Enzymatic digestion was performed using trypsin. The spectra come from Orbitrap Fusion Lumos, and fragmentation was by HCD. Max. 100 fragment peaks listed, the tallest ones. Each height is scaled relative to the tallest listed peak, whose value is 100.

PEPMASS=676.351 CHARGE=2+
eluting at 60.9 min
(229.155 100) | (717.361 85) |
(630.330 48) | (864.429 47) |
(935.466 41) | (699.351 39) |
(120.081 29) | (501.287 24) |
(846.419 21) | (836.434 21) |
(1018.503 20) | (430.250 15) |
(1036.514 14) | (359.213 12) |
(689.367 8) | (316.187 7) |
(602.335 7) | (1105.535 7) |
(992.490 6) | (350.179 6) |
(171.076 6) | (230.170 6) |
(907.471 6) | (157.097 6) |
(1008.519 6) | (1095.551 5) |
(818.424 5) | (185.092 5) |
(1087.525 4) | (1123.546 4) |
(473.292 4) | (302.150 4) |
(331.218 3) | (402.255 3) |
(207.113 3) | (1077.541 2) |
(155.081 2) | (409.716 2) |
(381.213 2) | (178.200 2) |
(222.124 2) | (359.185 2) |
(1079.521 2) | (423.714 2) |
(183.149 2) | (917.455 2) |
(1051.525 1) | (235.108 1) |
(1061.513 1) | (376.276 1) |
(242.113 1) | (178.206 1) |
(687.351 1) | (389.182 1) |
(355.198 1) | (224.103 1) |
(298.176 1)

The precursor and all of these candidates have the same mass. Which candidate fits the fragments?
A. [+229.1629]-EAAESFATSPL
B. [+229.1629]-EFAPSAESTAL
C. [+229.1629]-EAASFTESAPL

A
Number of matched b and y ions: 11 for A, 2 for B and 6 for C.

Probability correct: 99%
Matched peaks:
229.155 → y(2)
717.361 → b(5)
630.330 → b(4)
864.429 → b(6)
935.466 → b(7)
699.351 → b(5)-H2O
120.081 → imm F
501.287 → b(3)
846.419 → b(6)-H2O
836.434 → a(6)
1018.503 → b(8)-H2O
430.250 → b(2)
1036.514 → b(8)
359.213 → b(1)
689.367 → a(5)
316.187 → y(3)
602.335 → a(4)
1105.535 → b(9)-H2O
230.170 → cleaved tag
907.471 → a(7)
157.097 → SP-CO internal
1008.519 → a(8)
1095.551 → a(9)
185.092 → SP internal
1123.546 → b(9)
473.292 → a(3)
331.218 → a(1)
402.255 → a(2)
207.113 → SF-CO internal
917.455 → b(7)-H2O
235.108 → SF internal
298.176 → y(3)-H2O